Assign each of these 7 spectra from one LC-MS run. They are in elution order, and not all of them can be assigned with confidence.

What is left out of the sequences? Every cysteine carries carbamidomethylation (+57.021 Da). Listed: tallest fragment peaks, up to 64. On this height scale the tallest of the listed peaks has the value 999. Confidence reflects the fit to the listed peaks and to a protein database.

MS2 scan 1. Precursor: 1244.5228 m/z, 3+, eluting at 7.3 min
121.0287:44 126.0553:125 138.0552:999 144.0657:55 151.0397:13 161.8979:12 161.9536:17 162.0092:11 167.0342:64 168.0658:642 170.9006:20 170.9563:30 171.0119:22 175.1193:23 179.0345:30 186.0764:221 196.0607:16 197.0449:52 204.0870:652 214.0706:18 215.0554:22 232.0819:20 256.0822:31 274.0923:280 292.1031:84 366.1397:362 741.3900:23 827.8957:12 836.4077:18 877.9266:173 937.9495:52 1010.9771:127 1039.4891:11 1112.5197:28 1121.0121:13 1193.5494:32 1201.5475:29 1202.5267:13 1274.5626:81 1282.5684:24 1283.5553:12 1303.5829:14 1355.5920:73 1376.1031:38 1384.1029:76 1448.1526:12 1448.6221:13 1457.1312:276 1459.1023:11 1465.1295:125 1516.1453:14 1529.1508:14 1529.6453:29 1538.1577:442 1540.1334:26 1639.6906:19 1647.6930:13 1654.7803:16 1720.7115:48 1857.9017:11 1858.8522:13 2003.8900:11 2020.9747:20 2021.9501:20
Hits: none found

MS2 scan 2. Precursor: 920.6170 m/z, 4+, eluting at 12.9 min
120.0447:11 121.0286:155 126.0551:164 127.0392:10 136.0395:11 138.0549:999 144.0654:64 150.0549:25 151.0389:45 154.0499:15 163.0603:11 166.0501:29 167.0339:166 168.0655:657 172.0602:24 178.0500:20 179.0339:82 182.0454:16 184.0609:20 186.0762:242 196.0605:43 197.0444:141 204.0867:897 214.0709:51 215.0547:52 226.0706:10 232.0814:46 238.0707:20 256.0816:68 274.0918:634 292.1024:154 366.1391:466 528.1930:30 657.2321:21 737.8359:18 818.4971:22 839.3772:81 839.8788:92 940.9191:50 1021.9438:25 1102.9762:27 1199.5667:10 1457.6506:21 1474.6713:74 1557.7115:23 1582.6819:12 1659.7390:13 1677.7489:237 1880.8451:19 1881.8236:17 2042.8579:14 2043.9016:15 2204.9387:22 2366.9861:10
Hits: not identified

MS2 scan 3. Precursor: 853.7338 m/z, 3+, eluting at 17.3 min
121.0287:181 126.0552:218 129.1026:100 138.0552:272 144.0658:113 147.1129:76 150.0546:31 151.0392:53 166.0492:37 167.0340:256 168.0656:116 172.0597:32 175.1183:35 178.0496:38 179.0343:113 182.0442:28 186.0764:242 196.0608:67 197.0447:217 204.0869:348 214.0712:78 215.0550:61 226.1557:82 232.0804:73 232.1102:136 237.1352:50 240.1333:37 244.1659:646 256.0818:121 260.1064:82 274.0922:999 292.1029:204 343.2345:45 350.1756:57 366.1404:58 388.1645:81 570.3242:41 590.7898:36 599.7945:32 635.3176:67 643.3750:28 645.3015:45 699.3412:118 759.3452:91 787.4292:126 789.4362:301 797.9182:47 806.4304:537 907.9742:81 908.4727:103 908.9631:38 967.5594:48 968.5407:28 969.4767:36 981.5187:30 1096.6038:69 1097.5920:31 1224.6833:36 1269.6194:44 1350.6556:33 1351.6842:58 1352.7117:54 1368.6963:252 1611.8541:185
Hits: {"CVQKENPLT(+947.32)QAVPK": "90%"}
PTMs: O-linked sugar of composition HexNAc1Hex1NeuAc2 on T9; Theoretical neutral mass: 2558.1681 Da; Residues whose order the peaks leave open: C1-V2, P7-L8, T9-Q10
Matched peaks: 129.1026 is y1-H2O; 138.0552 is HexNAc fragment; 144.0658 is HexNAc fragment; 147.1129 is y1; 168.0656 is HexNAc-2H2O; 186.0764 is HexNAc-H2O; 204.0869 is HexNAc; 226.1557 is y2-H2O; 232.1102 is a2; 244.1659 is y2; 260.1064 is b2; 274.0922 is NeuAc-H2O; 292.1029 is NeuAc; 343.2345 is y3; 366.1404 is HexHexNAc; 388.1645 is b3; 590.7898 is b10-H2O++; 599.7945 is b10++; 635.3176 is b11++; 643.3750 is y6; 645.3015 is b5; 759.3452 is b6; 806.4304 is Y0++; 907.9742 is Y1++; 908.4727 is Y1++ isotope; 967.5594 is y9; 969.4767 is b8; 1096.6038 is y10; 1224.6833 is y11; 1269.6194 is b11; 1368.6963 is b12; 1611.8541 is Y0

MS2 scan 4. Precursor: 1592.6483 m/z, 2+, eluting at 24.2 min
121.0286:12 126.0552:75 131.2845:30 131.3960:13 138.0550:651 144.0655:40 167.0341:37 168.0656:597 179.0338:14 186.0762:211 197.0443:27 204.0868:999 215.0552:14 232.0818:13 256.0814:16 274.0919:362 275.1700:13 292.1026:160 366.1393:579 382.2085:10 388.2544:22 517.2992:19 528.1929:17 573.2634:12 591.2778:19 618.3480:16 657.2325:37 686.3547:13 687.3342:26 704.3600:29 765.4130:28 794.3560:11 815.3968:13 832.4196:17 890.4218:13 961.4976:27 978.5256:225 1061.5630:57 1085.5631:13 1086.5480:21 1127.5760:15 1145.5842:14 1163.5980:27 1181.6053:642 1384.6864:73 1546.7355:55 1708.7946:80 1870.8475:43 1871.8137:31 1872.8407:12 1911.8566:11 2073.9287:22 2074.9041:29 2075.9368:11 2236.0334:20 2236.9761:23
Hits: {"VN(+2204.77)FTEIQK via the M+1 peak": "90%"}
PTMs: an N-glycan of composition HexNAc4Hex5NeuAc2 on N2; Theoretical neutral mass: 3182.2906 Da; Residues whose order the peaks leave open: V1-N2
Matched peaks: 138.0550 is HexNAc fragment; 144.0655 is HexNAc fragment; 168.0656 is HexNAc-2H2O; 186.0762 is HexNAc-H2O; 204.0868 is HexNAc; 274.0919 is NeuAc-H2O; 275.1700 is y2; 292.1026 is NeuAc; 366.1393 is HexHexNAc; 388.2544 is y3; 517.2992 is y4; 528.1929 is Hex2HexNAc; 573.2634 is b5-H2O; 591.2778 is b5; 618.3480 is y5; 657.2325 is HexHexNAcNeuAc; 686.3547 is b6-H2O; 687.3342 is b6-NH3; 704.3600 is b6; 765.4130 is y6; 815.3968 is b7-NH3; 832.4196 is b7; 978.5256 is Y0; 1181.6053 is Y1; 1384.6864 is Y2; 1546.7355 is Y3; 1708.7946 is Y4; 1870.8475 is Y5

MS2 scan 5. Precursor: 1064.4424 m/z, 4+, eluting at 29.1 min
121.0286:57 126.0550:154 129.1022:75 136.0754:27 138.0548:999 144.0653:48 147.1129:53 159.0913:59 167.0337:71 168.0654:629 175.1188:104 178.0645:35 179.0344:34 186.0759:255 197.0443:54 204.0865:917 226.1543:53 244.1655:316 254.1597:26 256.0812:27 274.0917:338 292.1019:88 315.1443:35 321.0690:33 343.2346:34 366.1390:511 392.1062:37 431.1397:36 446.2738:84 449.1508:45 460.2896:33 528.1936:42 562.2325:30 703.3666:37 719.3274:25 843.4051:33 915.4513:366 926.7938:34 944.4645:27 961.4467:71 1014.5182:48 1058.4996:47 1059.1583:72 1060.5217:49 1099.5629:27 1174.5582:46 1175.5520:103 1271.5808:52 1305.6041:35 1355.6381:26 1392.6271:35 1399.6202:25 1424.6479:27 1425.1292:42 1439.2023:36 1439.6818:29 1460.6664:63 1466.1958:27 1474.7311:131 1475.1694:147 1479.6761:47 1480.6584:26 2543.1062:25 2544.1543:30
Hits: unidentified

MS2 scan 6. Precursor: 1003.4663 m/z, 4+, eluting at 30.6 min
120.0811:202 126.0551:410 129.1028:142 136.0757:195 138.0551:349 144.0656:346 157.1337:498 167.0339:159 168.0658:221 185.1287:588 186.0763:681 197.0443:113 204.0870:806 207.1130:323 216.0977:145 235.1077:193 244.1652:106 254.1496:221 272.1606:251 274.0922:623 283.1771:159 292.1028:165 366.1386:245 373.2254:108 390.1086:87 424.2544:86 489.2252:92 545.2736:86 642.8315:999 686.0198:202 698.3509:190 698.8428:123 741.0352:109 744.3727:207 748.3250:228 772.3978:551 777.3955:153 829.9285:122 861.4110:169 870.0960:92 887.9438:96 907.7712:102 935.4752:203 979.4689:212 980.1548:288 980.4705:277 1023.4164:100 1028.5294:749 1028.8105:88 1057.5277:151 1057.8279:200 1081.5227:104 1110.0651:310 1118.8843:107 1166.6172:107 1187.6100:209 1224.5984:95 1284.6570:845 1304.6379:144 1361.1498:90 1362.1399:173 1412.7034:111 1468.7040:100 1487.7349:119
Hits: {"IASFSQNCDIYPGKDFVQPPTKICVGCPR plus O-linked sugar of composition HexNAc1Hex1NeuAc1 (+656.228 Da), site not determined": "90%"}
Matched peaks: 120.0811 is imm. F; 136.0757 is imm. Y; 138.0551 is HexNAc fragment; 144.0656 is HexNAc fragment; 157.1337 is a2; 168.0658 is HexNAc-2H2O; 185.1287 is b2; 186.0763 is HexNAc-H2O; 204.0870 is HexNAc; 207.1130 is internal SF-CO; 216.0977 is internal SQ; 235.1077 is internal SF; 244.1652 is a3; 254.1496 is b3-H2O; 272.1606 is b3; 274.0922 is NeuAc-H2O; 283.1771 is internal PGK; 292.1028 is NeuAc; 366.1386 is HexHexNAc; 390.1086 is internal NCD; 424.2544 is internal PPTK; 489.2252 is y4; 545.2736 is internal PGKDF; 642.8315 is y11++; 686.0198 is y18+++; 698.3509 is y12-NH3++; 748.3250 is y6; 829.9285 is y14++; 861.4110 is y7; 907.7712 is y23+++; 979.4689 is y25+++; 1023.4164 is b9; 1028.5294 is y18++; 1110.0651 is y19++; 1118.8843 is Y0+++; 1166.6172 is y20++; 1187.6100 is y10; 1284.6570 is y11; 1361.1498 is y23++; 1412.7034 is y12; 1468.7040 is y25++

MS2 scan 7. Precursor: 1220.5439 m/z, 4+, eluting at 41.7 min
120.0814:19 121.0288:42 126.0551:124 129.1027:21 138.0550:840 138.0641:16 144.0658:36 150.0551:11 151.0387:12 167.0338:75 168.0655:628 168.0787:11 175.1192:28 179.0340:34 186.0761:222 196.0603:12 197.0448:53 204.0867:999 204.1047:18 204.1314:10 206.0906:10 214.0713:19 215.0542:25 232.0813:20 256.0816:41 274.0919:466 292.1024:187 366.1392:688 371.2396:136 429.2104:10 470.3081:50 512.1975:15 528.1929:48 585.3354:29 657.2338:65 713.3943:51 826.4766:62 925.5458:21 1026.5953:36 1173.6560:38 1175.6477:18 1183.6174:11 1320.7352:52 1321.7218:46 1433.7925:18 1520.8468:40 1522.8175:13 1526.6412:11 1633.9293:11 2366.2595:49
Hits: no reliable match

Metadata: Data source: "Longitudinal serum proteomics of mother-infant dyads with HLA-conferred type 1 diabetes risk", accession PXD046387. Taxon: Homo sapiens. Sample conditions: material: cord blood serum; clinical group: HLA-conferred type 1 diabetes risk; time: birth. The proteins underwent trypsin digestion. Instrument used: Q Exactive HF. Fragmentation used: HCD.